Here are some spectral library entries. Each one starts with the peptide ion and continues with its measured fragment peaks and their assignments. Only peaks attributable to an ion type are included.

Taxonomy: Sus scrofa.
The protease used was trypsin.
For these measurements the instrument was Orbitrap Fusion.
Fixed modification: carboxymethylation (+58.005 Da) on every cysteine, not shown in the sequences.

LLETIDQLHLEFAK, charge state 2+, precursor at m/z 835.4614
147.113 : 158 (y1)
187.144 : 60 (internal-TI-CO)
199.180 : 807 (a2)
215.139 : 68 (internal-TI)
218.150 : 199 (y2)
227.175 : 584 (b2)
243.134 : 91 (internal-LE)
326.172 : 128 (internal-LET-H2O)
344.183 : 91 (internal-LET)
356.219 : 197 (b3)
365.219 : 241 (y3)
439.256 : 297 (b4-H2O)
457.267 : 245 (b4)
476.253 : 52 (y4-H2O)
494.261 : 271 (y4)
550.793 : 56 (y9^2+)
552.341 : 114 (b5-H2O)
607.340 : 372 (y5)
657.858 : 229 (y11^2+)
658.359 : 244 (y11^2+ 13C)
685.380 : 68 (b6)
713.375 : 194 (y12-H2O^2+)
713.875 : 270 (y12-H2O^2+ 13C)
722.380 : 348 (y12^2+)
722.882 : 365 (y12^2+ 13C)
744.405 : 530 (y6)
778.921 : 171 (y13^2+)
779.423 : 253 (y13^2+ 13C)
795.425 : 60 (b7-H2O)
813.436 : 54 (b7)
826.458 : 106 (p-H2O^2+)
826.958 : 172 (p-H2O^2+ 13C)
857.489 : 298 (y7)
926.519 : 56 (b8)
968.518 : 131 (y8-NH3)
985.547 : 329 (y8)
1063.574 : 158 (b9)
1083.556 : 69 (y9-NH3)
1100.575 : 1000 (y9)
1176.663 : 83 (b10)
1177.663 : 97 (b10 13C)
1213.656 : 373 (y10)
1305.705 : 140 (b11)
1306.707 : 146 (b11 13C)
1314.704 : 454 (y11)
1425.741 : 105 (y12-H2O)
1426.735 : 115 (y12-H2O 13C)
1443.749 : 381 (y12)
1444.750 : 420 (y12 13C)
1452.770 : 54 (b12)
1453.769 : 86 (b12 13C)
1523.811 : 84 (b13)
Assignment confidence: high, 99%

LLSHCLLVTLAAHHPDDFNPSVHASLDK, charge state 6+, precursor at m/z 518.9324
199.180 : 363 (a2)
227.175 : 88 (b2)
318.507 : 162 (y9^3+)
335.680 : 175 (y6^2+)
417.199 : 130 (internal-AAHH)
428.730 : 96 (y8^2+)
462.256 : 121 (y4)
477.257 : 1000 (y9^2+)
499.197 : 159 (internal-LSHC)
510.781 : 92 (b9-H2O^2+)
514.580 : 205 (y14^3+)
533.293 : 234 (y5)
560.260 : 82 (y15^3+)
605.951 : 96 (y16^3+)
612.281 : 476 (b5)
629.631 : 178 (y17^3+)
632.322 : 283 (b17^3+)
653.311 : 572 (y18^3+)
670.351 : 379 (y6)
681.348 : 81 (b18^3+)
691.005 : 244 (y19^3+)
724.687 : 246 (y20^3+)
725.362 : 736 (b6)
769.419 : 193 (y7)
771.367 : 304 (y14^2+)
838.447 : 496 (b7)
839.891 : 116 (y15^2+)
856.449 : 189 (y8)
937.515 : 216 (b8)
947.976 : 103 (b17^2+)
953.502 : 433 (y9)
1020.551 : 120 (b9-H2O)
1038.563 : 86 (b9)
Assignment confidence: high, 99%

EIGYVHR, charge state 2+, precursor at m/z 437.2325
102.055 : 92 (a1)
110.071 : 159 (H immonium)
136.076 : 729 (Y immonium)
158.094 : 41 (y1-NH3)
175.119 : 592 (y1)
215.139 : 784 (a2)
225.123 : 127 (b2-H2O)
235.145 : 49 (internal-YV-CO)
237.135 : 32 (internal-VH)
243.134 : 48 (b2)
263.140 : 42 (internal-YV)
287.659 : 56 (y4^2+)
295.152 : 53 (y2-NH3)
312.178 : 431 (y2)
316.170 : 177 (y5^2+)
372.708 : 55 (y6^2+)
411.246 : 501 (y3)
428.227 : 209 (p-H2O^2+)
445.207 : 39 (b4-H2O)
574.309 : 106 (y4)
614.309 : 60 (y5-NH3)
631.331 : 1000 (y5)
Assignment confidence: high, 99%